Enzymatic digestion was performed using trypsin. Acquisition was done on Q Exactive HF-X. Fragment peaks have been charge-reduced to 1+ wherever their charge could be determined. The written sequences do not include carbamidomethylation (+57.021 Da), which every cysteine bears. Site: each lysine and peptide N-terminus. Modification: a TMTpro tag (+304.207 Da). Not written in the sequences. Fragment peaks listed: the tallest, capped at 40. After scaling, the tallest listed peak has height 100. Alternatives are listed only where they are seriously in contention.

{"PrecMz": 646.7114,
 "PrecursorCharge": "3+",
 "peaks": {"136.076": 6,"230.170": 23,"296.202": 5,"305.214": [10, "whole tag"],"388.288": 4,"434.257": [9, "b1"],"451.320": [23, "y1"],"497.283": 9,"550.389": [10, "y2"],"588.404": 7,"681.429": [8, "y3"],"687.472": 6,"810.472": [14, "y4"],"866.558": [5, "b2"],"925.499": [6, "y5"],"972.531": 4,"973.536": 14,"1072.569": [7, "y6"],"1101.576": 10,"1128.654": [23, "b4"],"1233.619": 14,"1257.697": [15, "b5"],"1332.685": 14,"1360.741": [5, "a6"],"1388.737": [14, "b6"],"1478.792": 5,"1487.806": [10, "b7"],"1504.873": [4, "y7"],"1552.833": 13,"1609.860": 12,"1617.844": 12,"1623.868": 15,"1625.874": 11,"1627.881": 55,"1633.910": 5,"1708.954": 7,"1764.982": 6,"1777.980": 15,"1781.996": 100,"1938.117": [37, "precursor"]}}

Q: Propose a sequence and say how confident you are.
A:
  EKFDEMVK (near certain)